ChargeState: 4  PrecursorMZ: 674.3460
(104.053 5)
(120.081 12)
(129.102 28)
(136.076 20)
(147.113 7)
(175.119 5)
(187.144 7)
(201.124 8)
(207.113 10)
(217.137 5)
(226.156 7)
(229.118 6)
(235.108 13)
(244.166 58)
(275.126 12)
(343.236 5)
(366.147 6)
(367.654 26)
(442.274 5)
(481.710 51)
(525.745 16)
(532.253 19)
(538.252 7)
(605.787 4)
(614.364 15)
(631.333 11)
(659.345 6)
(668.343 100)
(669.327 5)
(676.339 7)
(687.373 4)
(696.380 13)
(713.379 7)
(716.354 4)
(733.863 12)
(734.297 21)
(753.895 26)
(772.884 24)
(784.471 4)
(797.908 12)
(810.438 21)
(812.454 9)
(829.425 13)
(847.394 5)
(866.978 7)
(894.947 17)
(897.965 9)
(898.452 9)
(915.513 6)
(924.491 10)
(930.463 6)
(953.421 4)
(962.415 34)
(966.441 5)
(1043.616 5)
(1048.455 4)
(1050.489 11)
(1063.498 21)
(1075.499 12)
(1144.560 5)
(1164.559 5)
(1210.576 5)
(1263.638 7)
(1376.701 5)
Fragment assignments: 147.11 y1, 244.17 y2, 343.24 y3, 915.51 y9, 1043.62 y10, 696.38 y13++, 753.90 y14++, 810.44 y15++, 866.98 y16++, 924.49 y17++, 275.13 b2, 734.30 b6, 367.65 b6++, 847.39 b7, 962.42 b8, 481.71 b8++, 1075.50 b9, 538.25 b9++, 129.10 y1-H2O, 226.16 y2-H2O, 687.37 y13-H2O++, 201.12 internal DI-CO, 229.12 internal DI, 136.08 immonium Y
Assignment: HHWGTDIDIIDGYQKTSGDVLVPK [firm]
Modified residues: none | Chemical formula: C121H184N32O38 | Calculated mass: 2693.3449 Da | Precursor error: +3.7 ppm | Protein: Peptidase M15B and M15C DD-carboxypeptidase VanY/endolysin (Celly_0615, F0RAQ7) | Organism: Cellulophaga lytica | Measured neutral mass: 2693.355 Da

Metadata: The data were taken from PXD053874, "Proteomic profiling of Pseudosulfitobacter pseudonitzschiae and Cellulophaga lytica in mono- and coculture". The study's record names Cellulophaga lytica and Pseudosulfitobacter pseudonitzschiae. Conditions of this sample: material: cells from agar colonies; medium: RMAR agar (1.2% agar). Enzyme used for proteolysis: trypsin. Setup: Orbitrap Exploris 480, HCD.